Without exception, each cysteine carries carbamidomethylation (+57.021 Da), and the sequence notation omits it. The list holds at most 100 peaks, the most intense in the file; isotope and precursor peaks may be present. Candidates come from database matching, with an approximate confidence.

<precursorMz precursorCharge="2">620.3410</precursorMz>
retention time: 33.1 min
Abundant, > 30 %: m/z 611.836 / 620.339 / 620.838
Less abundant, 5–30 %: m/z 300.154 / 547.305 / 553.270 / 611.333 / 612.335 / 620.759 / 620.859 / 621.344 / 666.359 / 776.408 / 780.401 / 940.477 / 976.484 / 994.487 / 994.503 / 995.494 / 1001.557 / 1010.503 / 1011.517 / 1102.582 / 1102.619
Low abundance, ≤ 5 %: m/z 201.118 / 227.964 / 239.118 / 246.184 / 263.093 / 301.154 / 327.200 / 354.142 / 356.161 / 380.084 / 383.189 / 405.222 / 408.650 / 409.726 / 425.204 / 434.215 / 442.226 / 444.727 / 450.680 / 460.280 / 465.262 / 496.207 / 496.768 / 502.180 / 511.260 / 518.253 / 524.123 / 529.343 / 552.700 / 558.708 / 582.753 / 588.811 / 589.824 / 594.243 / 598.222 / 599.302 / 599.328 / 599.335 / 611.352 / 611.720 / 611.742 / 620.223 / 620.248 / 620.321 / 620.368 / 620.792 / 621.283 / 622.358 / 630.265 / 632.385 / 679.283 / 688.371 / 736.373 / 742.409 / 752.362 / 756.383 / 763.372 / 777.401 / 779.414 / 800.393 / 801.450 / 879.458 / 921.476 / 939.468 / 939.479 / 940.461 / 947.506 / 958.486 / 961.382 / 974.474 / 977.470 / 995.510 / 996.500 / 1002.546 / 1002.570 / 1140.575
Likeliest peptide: HTSLNLNVDVK
Est. probability: 99%
Formula: C53H90N16O18
Precursor error: +4.5 ppm
Share of listed intensity explained: 44%
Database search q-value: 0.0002
Observed mass: 1238.667 Da
Peak assignments: 239.118: b2, 246.184: y2, 460.280: y4, 553.270: b5, 611.333: precursor-H2O(2+), 611.836: precursor-NH3(2+), 612.335: precursor-NH3(2+) 13C, 620.339: precursor(2+), 666.359: b6, 763.372: b7-NH3, 780.401: b7, 801.450: y7, 879.458: b8, 976.484: b9-H2O, 977.470: b9-NH3, 994.503: b9, 995.510: b9 13C, 1001.557: y9, 1102.619: y10
Looks chimeric with: VEAYTQICVR [z=2] - 300.154: b3, 547.305: y4, 776.408: y6, 939.479: y7

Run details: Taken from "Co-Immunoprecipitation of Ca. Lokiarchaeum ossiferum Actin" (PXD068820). Sample source (organism): Candidatus Lokiarchaeum ossiferum. The sample: material: formaldehyde-crosslinked cell lysate; treatment: IgG beads (control); extract: immunoprecipitation, on-bead digest. Peptides were produced with trypsin as the protease. Measurements were performed with timsTOF HT as the instrument.